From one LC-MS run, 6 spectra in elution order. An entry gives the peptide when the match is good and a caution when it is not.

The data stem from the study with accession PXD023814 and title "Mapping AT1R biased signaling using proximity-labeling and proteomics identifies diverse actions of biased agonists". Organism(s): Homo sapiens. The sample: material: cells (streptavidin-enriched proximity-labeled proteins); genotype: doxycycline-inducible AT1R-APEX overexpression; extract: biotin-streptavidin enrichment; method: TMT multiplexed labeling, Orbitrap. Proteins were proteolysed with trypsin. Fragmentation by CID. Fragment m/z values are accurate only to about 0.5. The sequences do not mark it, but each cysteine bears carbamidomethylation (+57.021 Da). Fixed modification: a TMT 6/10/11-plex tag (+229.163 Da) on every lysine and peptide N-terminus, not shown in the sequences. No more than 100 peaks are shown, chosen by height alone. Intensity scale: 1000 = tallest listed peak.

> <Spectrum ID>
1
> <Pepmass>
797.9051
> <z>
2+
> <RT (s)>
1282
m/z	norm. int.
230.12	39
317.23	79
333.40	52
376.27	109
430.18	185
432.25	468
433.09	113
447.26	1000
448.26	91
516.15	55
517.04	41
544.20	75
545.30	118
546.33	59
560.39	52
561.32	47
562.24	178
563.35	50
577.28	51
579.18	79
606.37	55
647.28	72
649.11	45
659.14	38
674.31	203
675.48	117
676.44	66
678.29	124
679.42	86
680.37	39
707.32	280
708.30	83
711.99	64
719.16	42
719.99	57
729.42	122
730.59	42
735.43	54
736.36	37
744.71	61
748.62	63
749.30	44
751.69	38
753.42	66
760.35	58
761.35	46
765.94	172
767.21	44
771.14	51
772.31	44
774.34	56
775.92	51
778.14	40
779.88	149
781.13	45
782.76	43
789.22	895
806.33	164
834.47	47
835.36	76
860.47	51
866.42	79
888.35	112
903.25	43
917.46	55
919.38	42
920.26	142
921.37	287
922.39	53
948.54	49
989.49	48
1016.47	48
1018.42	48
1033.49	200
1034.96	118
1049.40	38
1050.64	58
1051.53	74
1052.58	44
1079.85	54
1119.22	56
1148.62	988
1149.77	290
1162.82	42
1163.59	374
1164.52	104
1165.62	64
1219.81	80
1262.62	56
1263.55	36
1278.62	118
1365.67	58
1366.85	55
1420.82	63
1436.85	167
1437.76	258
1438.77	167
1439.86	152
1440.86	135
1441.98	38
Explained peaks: [(447.26, "y4"), (562.24, "y5 +N[Deamidated]"), (888.35, "y8 +VNL"), (1163.59, "y10 +FQ"), (1278.62, "y11 +D"), (317.23, "b1 +S"), (432.25, "b2 +D"), (579.18, "b3 +F"), (707.32, "b4 +Q"), (806.33, "b5 +V"), (1033.49, "b7 +NL"), (1148.62, "b8 +N[Deamidated]"), (1262.62, "b9 +N"), (430.18, "y4-NH3"), (544.20, "y5-H2O"), (545.30, "y5-NH3"), (433.09, "b2+i"), (448.26, "y4+i"), (563.35, "y5+i"), (708.30, "b4+i"), (1149.77, "b8+i"), (1164.52, "y10+i"), (1263.55, "b9+i")]
Ranking:
  SDFQVNLN[Deamidated]NASR (prob. 98%)

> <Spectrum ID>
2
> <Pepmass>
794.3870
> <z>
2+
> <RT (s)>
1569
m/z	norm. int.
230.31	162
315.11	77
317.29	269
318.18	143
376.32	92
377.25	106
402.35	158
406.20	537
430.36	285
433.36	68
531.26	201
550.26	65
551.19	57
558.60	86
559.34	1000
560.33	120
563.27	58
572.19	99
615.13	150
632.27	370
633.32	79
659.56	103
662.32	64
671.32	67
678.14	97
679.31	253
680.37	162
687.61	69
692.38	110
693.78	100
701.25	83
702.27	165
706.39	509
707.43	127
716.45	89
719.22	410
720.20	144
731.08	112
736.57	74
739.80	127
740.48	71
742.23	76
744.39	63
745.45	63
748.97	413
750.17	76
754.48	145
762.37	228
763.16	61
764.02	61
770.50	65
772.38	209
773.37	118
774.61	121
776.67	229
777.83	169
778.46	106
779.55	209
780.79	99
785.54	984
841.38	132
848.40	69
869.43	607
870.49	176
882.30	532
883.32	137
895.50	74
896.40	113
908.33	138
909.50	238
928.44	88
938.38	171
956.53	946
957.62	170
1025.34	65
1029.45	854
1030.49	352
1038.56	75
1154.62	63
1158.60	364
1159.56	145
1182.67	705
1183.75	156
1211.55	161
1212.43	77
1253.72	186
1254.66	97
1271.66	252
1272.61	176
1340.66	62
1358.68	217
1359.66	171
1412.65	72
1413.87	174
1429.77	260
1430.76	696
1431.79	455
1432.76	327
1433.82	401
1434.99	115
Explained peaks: [(406.20, "y3 +ACR"), (632.27, "y5 +PE"), (719.22, "y6 +S"), (882.30, "y7 +Y"), (1029.45, "y8 +F"), (1158.60, "y9 +E"), (1271.66, "y10 +L"), (317.29, "b1 +S"), (430.36, "b2 +L"), (559.34, "b3 +E"), (706.39, "b4 +F"), (869.43, "b5 +Y"), (956.53, "b6 +S"), (1182.67, "b8 +PE"), (1253.72, "b9 +A"), (701.25, "y6-H2O"), (702.27, "y6-NH3"), (938.38, "b6-H2O"), (402.35, "a2"), (531.26, "a3"), (1154.62, "a8"), (785.54, "precursor-H2O^2"), (560.33, "b3+i"), (633.32, "y5+i"), (707.43, "b4+i"), (720.20, "y6+i"), (870.49, "b5+i"), (883.32, "y7+i"), (957.62, "b6+i"), (1030.49, "y8+i"), (1159.56, "y9+i"), (1183.75, "b8+i"), (1254.66, "b9+i"), (1272.61, "y10+i")]
Ranking:
  SLEFYSPEACR (prob. 99%)

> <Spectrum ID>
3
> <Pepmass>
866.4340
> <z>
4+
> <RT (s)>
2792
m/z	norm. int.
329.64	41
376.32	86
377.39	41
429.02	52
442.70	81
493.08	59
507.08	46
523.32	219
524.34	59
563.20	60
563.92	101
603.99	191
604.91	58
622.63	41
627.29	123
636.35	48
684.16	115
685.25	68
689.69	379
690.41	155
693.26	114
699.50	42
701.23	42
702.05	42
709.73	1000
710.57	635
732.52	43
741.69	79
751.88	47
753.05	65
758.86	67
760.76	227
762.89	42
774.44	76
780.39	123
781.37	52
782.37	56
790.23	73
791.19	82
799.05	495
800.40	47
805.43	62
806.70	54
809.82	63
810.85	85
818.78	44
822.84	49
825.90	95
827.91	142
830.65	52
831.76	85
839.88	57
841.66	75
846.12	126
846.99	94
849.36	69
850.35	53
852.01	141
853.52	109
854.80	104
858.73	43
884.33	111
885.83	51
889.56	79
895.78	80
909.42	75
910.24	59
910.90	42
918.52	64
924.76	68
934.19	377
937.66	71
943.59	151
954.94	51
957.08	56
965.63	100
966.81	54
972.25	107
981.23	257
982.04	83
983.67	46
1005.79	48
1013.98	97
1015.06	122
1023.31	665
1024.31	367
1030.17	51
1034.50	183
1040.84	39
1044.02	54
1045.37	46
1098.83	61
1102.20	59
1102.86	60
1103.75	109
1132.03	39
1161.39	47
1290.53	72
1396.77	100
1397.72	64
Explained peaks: [(376.32, "y1 +K"), (523.32, "y2 +F"), (636.35, "y3 +L"), (693.26, "y4 +G"), (780.39, "y5 +S"), (909.42, "y6 +E"), (603.99, "y8^2 +CD[Cation:Na]"), (709.73, "y10^2 +PD"), (934.19, "y14^2"), (442.70, "b4^2"), (627.29, "b8^2"), (684.16, "b9^2 +N"), (799.05, "b11^2 +ND"), (827.91, "b12^2 +G"), (965.63, "b14^2 +LY"), (1023.31, "b15^2 +D"), (1013.98, "b15-H2O^2"), (884.33, "b4 or b13^2"), (524.34, "y2+i"), (781.37, "y5+i")]
Ranking:
  AKPEGALQNNDGLYDPDCDESGLFK with a sodium ion in place of a proton (+21.982 Da); the site is not settled (prob. 90%)

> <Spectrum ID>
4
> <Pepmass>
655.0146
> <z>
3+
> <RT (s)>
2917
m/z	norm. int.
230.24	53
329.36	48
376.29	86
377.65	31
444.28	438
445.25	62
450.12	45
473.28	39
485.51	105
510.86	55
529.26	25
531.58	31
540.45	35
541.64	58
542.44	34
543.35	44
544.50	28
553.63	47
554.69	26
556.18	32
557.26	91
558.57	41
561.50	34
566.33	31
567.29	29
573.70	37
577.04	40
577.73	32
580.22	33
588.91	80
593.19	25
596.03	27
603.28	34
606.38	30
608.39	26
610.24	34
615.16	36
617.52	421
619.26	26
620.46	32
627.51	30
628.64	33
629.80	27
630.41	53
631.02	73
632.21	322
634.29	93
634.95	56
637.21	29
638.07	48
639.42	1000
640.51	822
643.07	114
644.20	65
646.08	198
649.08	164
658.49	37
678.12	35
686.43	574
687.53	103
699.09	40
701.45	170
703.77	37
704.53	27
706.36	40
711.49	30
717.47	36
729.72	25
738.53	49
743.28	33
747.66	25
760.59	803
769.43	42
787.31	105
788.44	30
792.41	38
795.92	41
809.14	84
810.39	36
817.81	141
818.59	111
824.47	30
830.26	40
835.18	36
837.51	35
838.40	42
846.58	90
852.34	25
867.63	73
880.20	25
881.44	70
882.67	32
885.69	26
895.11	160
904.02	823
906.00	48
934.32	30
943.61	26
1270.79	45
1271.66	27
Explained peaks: none
Ranking: unidentified

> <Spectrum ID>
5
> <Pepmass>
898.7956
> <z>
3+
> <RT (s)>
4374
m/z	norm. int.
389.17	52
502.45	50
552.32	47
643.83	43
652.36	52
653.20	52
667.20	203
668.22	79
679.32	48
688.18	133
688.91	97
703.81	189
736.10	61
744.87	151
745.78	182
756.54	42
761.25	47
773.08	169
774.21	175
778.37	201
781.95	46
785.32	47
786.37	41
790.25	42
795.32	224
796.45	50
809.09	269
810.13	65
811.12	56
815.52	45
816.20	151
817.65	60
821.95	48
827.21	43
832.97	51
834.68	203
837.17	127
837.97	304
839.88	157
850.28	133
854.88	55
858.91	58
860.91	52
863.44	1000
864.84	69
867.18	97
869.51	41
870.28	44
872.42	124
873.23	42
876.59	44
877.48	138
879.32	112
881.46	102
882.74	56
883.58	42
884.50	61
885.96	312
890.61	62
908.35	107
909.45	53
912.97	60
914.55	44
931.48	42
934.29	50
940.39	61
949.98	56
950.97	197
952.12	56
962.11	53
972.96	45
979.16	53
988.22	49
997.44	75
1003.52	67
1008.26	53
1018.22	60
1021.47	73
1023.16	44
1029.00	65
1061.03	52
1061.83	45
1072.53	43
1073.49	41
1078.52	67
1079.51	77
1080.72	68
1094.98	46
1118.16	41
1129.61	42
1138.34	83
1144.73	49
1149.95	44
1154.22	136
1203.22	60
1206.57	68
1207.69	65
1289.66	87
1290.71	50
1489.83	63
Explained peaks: [(389.17, "y3 +VDR"), (552.32, "y4 +Y"), (667.20, "y5 +N[Deamidated]"), (795.32, "y6 +Q"), (908.35, "y7 +L"), (1021.47, "y8 +L"), (1078.52, "y9 +G"), (1206.57, "y11 +GA"), (781.95, "y15^2"), (790.25, "b5"), (688.18, "b11^2"), (809.09, "b14^2 +LGA"), (950.97, "b17^2 +GLL"), (778.37, "y6-NH3"), (773.08, "y15-H2O^2 or b13^2"), (837.17, "b15^2 or y16-H2O^2"), (668.22, "y5+i"), (796.45, "y6+i"), (909.45, "y7+i"), (1207.69, "y11+i")]
Ranking:
  SCTVLNVEGDALGAGLLQN[Deamidated]YVDR (prob. 95%)

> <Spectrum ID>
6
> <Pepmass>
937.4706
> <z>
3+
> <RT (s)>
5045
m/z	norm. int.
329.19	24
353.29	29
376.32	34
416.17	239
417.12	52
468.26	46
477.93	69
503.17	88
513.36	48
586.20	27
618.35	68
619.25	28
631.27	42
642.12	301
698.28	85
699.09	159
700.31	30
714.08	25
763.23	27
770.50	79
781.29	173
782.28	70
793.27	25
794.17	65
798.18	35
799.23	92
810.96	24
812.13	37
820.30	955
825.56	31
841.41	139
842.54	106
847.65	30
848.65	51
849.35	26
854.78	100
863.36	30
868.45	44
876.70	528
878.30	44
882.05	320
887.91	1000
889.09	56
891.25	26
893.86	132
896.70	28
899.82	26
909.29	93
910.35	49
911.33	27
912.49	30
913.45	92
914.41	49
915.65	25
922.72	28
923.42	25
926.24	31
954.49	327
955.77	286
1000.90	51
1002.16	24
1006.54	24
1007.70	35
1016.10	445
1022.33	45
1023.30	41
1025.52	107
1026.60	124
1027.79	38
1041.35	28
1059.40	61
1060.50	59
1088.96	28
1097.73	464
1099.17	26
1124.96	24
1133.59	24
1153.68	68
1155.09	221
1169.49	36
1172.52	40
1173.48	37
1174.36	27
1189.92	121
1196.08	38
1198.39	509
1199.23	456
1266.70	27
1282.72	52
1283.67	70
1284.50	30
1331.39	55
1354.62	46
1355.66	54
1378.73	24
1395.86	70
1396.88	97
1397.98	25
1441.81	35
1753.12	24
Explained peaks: [(416.17, "y4"), (503.17, "y5 +S"), (781.29, "y7 +YD"), (1059.40, "y9 +DY"), (1172.52, "y10 +L"), (329.19, "b1 +V"), (586.20, "b3 +EQ"), (770.50, "b5 +IA"), (841.41, "b6 +A"), (954.49, "b7 +I"), (1025.52, "b8 +A"), (1153.68, "b9 +Q"), (1282.72, "b10 +E"), (1395.86, "b11 +L"), (698.28, "b11^2"), (820.30, "b13^2 +NE"), (876.70, "b14^2 +L"), (1198.39, "b19^2"), (763.23, "y7-H2O"), (1041.35, "y9-H2O"), (1378.73, "b11-NH3"), (417.12, "y4+i"), (782.28, "y7+i"), (1173.48, "y10+i")]
Ranking:
  VEQIAAIAQELNELDYYDSPSVN (prob. 99%)